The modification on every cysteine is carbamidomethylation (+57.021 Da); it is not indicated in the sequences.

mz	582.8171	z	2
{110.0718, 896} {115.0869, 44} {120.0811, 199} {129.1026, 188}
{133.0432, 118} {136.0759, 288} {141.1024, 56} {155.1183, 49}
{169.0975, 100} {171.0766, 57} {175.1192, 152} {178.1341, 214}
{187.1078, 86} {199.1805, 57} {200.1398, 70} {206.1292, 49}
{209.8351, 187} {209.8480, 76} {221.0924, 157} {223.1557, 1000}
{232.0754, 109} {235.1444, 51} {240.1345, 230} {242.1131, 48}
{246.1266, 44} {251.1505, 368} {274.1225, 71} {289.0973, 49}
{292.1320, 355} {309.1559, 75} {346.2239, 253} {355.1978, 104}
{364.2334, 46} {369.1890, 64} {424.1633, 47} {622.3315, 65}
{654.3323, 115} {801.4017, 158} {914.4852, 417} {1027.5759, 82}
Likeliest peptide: HILFGPNPNR
Assignment confidence: almost certain
Mods: none
Calculated monoisotopic mass: 1163.6200 Da
Precursor mass error: -0.3 ppm
Matched intensity: 56%
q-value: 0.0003
Observed mass: 1163.620 Da
Annotated peaks:
  110.07 immonium H
  120.08 immonium F
  175.12 y1
  223.16 a2
  251.15 b2
  309.16 PNP internal
  346.22 b3-18
  364.23 b3
  369.19 y3-17
  654.33 y6
  801.40 y7
  914.49 y8
  1027.58 y9

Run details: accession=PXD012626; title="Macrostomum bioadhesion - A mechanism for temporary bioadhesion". Organism of origin: Macrostomum lignano. The study identifies the proteins behind temporary adhesion in the flatworm Macrostomum lignano. Adhesive footprints from intact and tail-amputated worms, deglycosylated tail tissue, and lectin PNA pull-downs with blocked-lectin controls were analysed by LC-MS/MS after digestion with different proteases. Sample conditions: strain: DV1. Enzyme used for proteolysis: trypsin. Spectra were acquired by HCD fragmentation; the instrument was Q Exactive.